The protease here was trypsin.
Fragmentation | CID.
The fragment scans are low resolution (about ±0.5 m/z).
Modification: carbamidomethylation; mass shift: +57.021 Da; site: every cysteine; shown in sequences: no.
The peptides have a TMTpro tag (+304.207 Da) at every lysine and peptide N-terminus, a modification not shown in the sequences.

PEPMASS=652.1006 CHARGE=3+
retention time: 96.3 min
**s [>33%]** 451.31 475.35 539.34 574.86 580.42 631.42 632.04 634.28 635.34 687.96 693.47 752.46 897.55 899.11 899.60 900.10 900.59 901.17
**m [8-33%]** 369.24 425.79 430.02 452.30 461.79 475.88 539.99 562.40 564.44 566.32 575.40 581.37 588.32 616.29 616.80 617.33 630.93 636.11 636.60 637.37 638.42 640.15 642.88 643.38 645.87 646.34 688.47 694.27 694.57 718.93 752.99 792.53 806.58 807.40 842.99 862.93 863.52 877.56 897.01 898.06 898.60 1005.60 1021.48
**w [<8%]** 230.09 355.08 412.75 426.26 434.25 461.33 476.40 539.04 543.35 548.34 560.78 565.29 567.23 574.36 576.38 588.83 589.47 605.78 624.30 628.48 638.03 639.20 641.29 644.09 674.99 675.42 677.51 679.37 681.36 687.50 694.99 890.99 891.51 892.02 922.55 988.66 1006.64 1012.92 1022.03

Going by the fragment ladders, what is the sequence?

The precursor sits at m/z 652.1006 with charge 3+, so the neutral mass is 1953.280 Da.

y fragments, read from the C-terminus, starting with one water and one proton (19.018):
y1 451.31: +432.29 = K(+304.21)
y2 580.42: +129.11 = E
y3 693.47: +113.05 = L/I
y4 806.58: +113.11 = L/I
y5 877.56: +70.98 = A
y6 1005.60: +128.04 = Q
Remainder from the last y ion to MH+: 948.69 = a stretch of undetermined residues

Putting the steps together: [948.69 Da]QALLEK. This is not a full sequence. Any L could be I.

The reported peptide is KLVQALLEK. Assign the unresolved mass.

- [TMTpro]-K[TMTpro]LV: calculated 948.662, observed 948.69
Calculated mass 1953.281 Da; observed 1953.280 Da.

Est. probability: 99%
Interpreted peaks: 451.31 -> y1, 631.42 -> b6++, 574.86 -> b5++, 580.42 -> y2, 475.35 -> b3++, 693.47 -> y3, 687.96 -> b7++, 752.46 -> b8++, 539.34 -> b4++, 806.58 -> y4, 562.40 -> y2-H2O, 877.56 -> y5, 1005.60 -> y6, 452.30 -> y1 iso1, 581.37 -> y2 iso1, 425.79 -> b2++, 646.34 -> p-H2O+++, 369.24 -> b1++, 807.40 -> y4 iso1, 694.27 -> y3 iso1, 988.66 -> y6-NH3, 1006.64 -> y6 iso1, 675.42 -> y3-H2O